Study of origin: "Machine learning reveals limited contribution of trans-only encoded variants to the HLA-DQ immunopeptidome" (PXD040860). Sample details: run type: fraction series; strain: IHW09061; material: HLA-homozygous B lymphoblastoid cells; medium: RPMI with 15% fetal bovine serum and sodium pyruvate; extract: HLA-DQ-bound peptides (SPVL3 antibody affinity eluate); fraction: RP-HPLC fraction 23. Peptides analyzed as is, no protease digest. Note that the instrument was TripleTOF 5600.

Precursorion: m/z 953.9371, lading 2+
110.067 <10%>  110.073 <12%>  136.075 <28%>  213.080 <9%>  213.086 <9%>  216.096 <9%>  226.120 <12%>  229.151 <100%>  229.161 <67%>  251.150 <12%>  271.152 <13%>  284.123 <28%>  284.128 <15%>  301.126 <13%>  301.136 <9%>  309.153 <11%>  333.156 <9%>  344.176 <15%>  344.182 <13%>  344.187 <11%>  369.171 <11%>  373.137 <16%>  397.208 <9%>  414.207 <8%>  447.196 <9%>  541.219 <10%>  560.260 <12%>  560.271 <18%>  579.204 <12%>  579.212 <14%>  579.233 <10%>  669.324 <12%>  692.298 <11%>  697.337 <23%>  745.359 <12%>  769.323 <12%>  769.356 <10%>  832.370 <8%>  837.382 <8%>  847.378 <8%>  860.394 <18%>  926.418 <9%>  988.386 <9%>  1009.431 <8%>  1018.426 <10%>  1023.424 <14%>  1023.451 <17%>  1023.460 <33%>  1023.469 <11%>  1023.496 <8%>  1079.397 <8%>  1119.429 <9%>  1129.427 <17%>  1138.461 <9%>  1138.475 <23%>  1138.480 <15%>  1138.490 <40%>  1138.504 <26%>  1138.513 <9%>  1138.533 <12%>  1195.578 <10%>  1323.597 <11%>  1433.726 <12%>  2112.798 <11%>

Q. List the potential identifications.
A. DPAYLHYYDPAGAEDPL (0.99)

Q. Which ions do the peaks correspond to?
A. y2 +PL = 229.151 | y3 +D = 344.182 | b2 +DP = 213.086 | b3 +A = 284.123 | b4 +Y = 447.196 | b5 +L = 560.271 | b6 +H = 697.337 | b7 +Y = 860.394 | b8 +Y = 1023.460 | b9 +D = 1138.480 | internal PAG = 226.120 | internal GAED = 373.137 | imm H = 110.073 | imm Y = 136.075